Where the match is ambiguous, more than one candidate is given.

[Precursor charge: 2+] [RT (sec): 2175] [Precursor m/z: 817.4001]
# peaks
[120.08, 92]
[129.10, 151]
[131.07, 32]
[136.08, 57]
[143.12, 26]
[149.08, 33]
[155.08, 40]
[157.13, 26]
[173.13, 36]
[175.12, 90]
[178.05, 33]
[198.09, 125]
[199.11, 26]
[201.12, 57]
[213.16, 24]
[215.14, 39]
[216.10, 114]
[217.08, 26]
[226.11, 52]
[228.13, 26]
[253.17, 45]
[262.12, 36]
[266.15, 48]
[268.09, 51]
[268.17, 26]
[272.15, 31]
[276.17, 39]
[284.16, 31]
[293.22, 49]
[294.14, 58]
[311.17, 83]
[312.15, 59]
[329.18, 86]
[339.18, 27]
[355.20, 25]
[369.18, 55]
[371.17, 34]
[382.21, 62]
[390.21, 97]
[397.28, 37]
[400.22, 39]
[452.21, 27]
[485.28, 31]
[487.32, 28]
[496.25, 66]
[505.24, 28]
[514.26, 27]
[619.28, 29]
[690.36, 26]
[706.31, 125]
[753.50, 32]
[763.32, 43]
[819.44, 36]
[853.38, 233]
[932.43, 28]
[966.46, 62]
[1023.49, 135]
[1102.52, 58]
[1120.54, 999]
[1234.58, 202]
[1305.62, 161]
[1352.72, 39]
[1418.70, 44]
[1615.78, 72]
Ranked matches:
* QSLANPGLFSNDNTR (secure, 99%)
Modified residues: none
Chemical formula: C68H108N22O25
Calculated monoisotopic mass: 1632.7856 Da
Mass error: +0.0 ppm
Intensity explained: 68%
Neutral mass: 1632.786 Da
Order not shown by the fragments: Q1-S2
Assignments: 1120.54 = y10+; 853.38 = y7+; 1234.58 = y11+; 1305.62 = y12+; 1023.49 = y9+; 706.31 = y6+; 198.09 = b2-H2O+; 216.10 = b2+; 390.21 = y3+; 120.08 = imm F; 175.12 = y1+; 329.18 = b3+; 311.17 = b3-H2O+; 496.25 = b5-H2O+; 382.21 = b4-H2O+; 966.46 = y8+; 312.15 = b3-NH3+; 201.12 = internal SL; 1418.70 = y13+; 155.08 = internal PG; 276.17 = y2+; 400.22 = b4+; 173.13 = internal SL-CO; 619.28 = y5+; 505.24 = y4+; 514.26 = b5+; 268.17 = internal PGL

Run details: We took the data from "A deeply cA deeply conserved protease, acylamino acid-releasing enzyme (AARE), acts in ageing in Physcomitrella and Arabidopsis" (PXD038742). Sample details: organism: Physcomitrella patens. Digestion protease: trypsin. Measurements were performed with Q Exactive as the instrument.